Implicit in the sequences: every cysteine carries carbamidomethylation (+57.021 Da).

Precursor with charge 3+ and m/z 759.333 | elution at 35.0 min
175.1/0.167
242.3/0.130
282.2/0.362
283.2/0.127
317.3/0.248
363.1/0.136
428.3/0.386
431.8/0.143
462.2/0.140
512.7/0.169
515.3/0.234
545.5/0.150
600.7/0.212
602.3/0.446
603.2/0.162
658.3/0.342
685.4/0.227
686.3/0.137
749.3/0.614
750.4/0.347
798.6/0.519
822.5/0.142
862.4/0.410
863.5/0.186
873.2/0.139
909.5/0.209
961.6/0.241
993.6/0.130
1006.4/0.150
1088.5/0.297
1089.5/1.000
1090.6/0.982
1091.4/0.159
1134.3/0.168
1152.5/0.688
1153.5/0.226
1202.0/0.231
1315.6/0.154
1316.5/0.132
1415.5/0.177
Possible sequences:
1) APYTCGGDSDQYVLM[Oxidation]SSPVGR [very strong]
Mods: oxidation on M15 | Molecular formula: C95H146N26O35S2 | Cleavages seen: 11 of 20 | Taxon: Homo sapiens | Measured neutral mass: 2274.977 Da | Stretches of unproven order: A1-D8, P18-G20
Identified fragments:
- b11, 1152.5
- y7, 749.3
- y6, 602.3
- y8, 862.4
- y4, 428.3
- y7 13C, 750.4
- b12^2, 658.3
- y9, 961.6
- y5, 515.3
- b11 13C, 1153.5
- b9, 909.5
- y8 13C, 863.5
- b10^2, 512.7
- y1, 175.1
- y6 13C, 603.2
- b12, 1315.6
- b10-18, 1006.4
- y8^2, 431.8
- b8, 822.5
- b12 13C, 1316.5

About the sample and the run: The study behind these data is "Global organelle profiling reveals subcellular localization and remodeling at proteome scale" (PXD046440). The study covers Homo sapiens and Human coronavirus OC43. Sample conditions: strain: HEK293; material: cells. Protease for the digest: trypsin. Measured on Orbitrap Fusion Lumos (HCD). The fragment scans are low resolution (about ±0.5 m/z).